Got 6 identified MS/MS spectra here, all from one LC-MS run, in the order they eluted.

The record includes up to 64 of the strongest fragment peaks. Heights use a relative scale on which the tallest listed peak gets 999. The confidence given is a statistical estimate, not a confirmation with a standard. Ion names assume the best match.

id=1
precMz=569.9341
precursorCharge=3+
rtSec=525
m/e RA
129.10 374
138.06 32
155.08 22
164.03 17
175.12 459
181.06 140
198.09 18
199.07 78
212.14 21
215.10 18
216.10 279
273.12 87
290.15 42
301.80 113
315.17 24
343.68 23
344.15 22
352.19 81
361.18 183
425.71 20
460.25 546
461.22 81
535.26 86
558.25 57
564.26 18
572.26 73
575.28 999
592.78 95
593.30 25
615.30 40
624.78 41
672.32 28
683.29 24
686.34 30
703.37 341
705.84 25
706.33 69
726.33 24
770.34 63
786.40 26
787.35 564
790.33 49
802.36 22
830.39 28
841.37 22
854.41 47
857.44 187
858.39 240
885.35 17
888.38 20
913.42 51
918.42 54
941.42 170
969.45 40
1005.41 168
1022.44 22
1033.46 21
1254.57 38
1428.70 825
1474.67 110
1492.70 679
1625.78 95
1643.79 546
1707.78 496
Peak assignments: y(1) 175.12, y(2) 290.15, y(3) 361.18, y(4) 460.25, y(5) 575.28, y(6) 703.37, y(6)++ 352.19, y(7)++ 425.71, y(8)++ 461.22, y(13) 1492.70, b(2) 216.10, b(3) 273.12, b(5) 615.30, b(6) 672.32, b(7) 787.35, b(8) 858.39, b(11)++ 624.78, y(3)-NH3 344.15, y(5)-NH3 558.25, y(6)-NH3++ 343.68, y(7)-CH4SO 786.40, y(13)-CH4SO 1428.70, y(13)-H2O 1474.67, y(14)-NH3++ 802.36, b(2)-H2O 198.09, b(2)-NH3 199.07, b(9)-CH4SO 941.42, a(8) 830.39, precursor-NH3+++ 564.26, precursor 1707.78, DV internal 215.10
Likeliest peptide: SQGWRGDAM[+15.9949]KDVADR (confidence 99%)
Error: +0.6 ppm | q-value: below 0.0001 | Protein's organism: Sordaria macrospora

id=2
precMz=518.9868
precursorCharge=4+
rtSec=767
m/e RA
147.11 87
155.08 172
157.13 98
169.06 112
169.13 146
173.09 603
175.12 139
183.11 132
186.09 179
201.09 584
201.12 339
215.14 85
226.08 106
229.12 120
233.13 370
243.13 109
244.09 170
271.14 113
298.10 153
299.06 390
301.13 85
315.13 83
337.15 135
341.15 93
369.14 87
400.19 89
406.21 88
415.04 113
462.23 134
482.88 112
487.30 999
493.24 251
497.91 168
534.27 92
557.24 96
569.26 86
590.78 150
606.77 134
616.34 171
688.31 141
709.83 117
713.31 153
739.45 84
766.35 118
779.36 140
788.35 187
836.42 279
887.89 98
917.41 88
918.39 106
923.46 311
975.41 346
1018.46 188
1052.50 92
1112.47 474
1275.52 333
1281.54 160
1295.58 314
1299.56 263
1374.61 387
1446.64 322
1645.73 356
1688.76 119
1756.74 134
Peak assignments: y(1) 147.11, y(5) 534.27, y(8) 918.39, y(9) 975.41, y(10) 1112.47, y(11) 1275.52, y(12) 1374.61, b(2) 201.09, b(16) 1756.74, a(2) 173.09, NGV internal 271.14
Likeliest peptide: AEVENGVVYHGSC[+57.0215]HC[+57.0215]GAVK (confidence 99%)
Error: -1.1 ppm | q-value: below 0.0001 | Protein's organism: Sordaria macrospora
Likely interfering peptide: M[+15.9949]LDGAESGYEPSKR (3+), giving y(1) 175.12, y(4) 487.30, y(5) 616.34, y(8) 923.46, y(9) 1052.50, y(12) 1295.58

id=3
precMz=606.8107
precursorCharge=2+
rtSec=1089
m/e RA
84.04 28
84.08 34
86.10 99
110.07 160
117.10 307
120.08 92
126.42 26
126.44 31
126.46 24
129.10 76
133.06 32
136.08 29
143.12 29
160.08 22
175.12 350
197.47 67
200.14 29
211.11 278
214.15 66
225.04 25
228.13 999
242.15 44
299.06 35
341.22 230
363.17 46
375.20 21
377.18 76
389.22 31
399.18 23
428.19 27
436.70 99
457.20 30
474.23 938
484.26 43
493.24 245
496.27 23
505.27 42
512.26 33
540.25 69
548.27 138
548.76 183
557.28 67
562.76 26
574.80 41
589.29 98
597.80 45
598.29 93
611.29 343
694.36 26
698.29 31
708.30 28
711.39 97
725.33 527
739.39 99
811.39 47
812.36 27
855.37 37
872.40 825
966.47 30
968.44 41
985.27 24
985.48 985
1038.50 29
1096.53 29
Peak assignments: y(1) 175.12, y(3) 377.18, y(4) 474.23, y(5) 611.29, y(6) 725.33, y(6)++ 363.17, y(7) 872.40, y(7)++ 436.70, y(8) 985.48, y(8)++ 493.24, b(2) 228.13, b(3) 341.22, b(6) 739.39, b(9) 1038.50, y(4)-NH3 457.20, y(6)-NH3 708.30, y(7)-NH3 855.37, y(7)-NH3++ 428.19, y(9)-H2O++ 548.27, y(9)-NH3++ 548.76, b(2)-NH3 211.11, a(2) 200.14, a(6) 711.39, precursor-H2O++ 597.80, precursor-NH3++ 598.29, QL-CO internal 214.15, QL internal 242.15, LFN internal 375.20, QLF internal 389.22, FNH internal 399.18, LFNH internal 512.26, imm. Q-NH3 84.04, imm. L/I 86.10, imm. H 110.07, imm. F 120.08
Likeliest peptide: VQLFNHPSDR (confidence 99%)
Error: +1.8 ppm | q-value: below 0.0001 | Protein's organism: Sordaria macrospora

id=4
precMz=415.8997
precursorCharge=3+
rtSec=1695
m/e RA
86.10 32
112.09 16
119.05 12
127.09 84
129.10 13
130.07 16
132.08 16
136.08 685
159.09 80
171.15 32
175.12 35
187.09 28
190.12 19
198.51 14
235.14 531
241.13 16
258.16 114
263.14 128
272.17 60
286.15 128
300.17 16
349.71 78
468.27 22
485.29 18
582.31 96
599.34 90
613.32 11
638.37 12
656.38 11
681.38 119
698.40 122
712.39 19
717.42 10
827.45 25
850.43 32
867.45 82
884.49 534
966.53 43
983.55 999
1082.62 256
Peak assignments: y(1) 175.12, y(2) 272.17, y(4) 485.29, y(5) 599.34, y(5)++ 300.17, y(6) 698.40, y(6)++ 349.71, y(7) 884.49, y(8) 983.55, y(9) 1082.62, b(2) 263.14, y(4)-NH3 468.27, y(5)-NH3 582.31, y(6)-NH3 681.38, y(7)-NH3 867.45, y(8)-NH3 966.53, a(2) 235.14, VW-CO internal 258.16, VW internal 286.15, imm. R-NH3 112.09, imm. Y 136.08, imm. W 159.09
Likeliest peptide: YVVWVNGRPR (confidence 99%)
Error: -0.4 ppm | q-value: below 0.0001 | Protein's organism: Sordaria macrospora

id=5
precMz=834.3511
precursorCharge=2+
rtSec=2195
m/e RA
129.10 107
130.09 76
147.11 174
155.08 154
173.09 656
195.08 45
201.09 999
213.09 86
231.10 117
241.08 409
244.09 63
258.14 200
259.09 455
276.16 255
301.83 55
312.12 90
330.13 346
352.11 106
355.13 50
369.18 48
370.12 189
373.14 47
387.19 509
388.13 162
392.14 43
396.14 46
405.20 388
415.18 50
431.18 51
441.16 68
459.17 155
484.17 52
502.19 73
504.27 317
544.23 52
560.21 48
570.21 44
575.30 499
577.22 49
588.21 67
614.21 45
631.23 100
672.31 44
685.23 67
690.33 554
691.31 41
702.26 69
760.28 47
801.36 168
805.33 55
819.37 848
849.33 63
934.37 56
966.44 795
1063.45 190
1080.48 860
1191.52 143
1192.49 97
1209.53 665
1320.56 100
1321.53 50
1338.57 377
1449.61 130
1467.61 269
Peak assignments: y(1) 147.11, y(2) 276.16, y(3) 405.20, y(4) 504.27, y(5) 575.30, y(6) 690.33, y(7) 819.37, y(8) 966.44, y(9) 1080.48, y(10) 1209.53, y(11) 1338.57, y(12) 1467.61, b(2) 201.09, b(3) 330.13, b(4) 459.17, b(5) 588.21, b(6) 702.26, y(1)-H2O 129.10, y(1)-NH3 130.09, y(2)-H2O 258.14, y(3)-H2O 387.19, y(7)-H2O 801.36, y(9)-NH3 1063.45, y(10)-H2O 1191.52, y(10)-NH3 1192.49, y(11)-H2O 1320.56, y(12)-H2O 1449.61, b(3)-H2O 312.12, b(4)-H2O 441.16, b(5)-H2O 570.21, b(6)-NH3 685.23, a(2) 173.09, a(4) 431.18, EE-CO internal 231.10, EE-H2O internal 241.08, EN internal 244.09, EE internal 259.09, EEE-H2O internal 370.12, EEE internal 388.13, FED internal 392.14, EDAV internal 415.18
Likeliest peptide: AEEEENFEDAVEEK (confidence 99%)
Error: +1.8 ppm | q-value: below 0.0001 | Protein's organism: Sordaria macrospora

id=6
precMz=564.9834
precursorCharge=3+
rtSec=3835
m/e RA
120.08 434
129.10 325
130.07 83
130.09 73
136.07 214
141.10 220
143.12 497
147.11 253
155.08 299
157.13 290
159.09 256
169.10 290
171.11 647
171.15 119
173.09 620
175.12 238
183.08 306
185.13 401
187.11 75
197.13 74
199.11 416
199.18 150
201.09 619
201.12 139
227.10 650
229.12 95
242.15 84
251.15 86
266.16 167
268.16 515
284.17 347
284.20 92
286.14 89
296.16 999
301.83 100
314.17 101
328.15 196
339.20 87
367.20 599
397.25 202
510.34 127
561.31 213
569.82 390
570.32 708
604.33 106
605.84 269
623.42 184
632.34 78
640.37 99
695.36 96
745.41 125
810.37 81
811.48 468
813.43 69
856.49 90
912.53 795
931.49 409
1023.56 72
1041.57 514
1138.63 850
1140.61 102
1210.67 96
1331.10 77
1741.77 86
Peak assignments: y(1) 147.11, y(2) 284.17, y(3) 397.25, y(4) 510.34, y(5) 623.42, y(7) 811.48, y(8) 912.53, y(9) 1041.57, y(10) 1138.63, y(10)++ 569.82, b(2) 201.09, b(3) 314.17, y(1)-H2O 129.10, y(1)-NH3 130.09, y(2)-H2O 266.16, y(9)-H2O 1023.56, y(10)-NH3++ 561.31, b(2)-H2O 183.08, b(3)-H2O 296.16, b(4)-H2O 367.20, a(2) 173.09, AP-CO internal 141.10, AV-CO internal 143.12, AI-CO internal 157.13, AP internal 169.10, AV internal 171.11, AI internal 185.13, PE-CO internal 199.11, PE internal 227.10, LH internal 251.15, VAP internal 268.16, PET internal 328.15, AVAP internal 339.20
Likeliest peptide: EAIAVAPETGMLLLHK (confidence 99%)
Error: +0.2 ppm | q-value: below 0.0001 | Protein's organism: Sordaria macrospora

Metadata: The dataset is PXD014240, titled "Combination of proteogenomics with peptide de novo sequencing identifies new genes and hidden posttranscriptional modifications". Organism(s): Sordaria macrospora. Enzymatic digestion was performed using trypsin.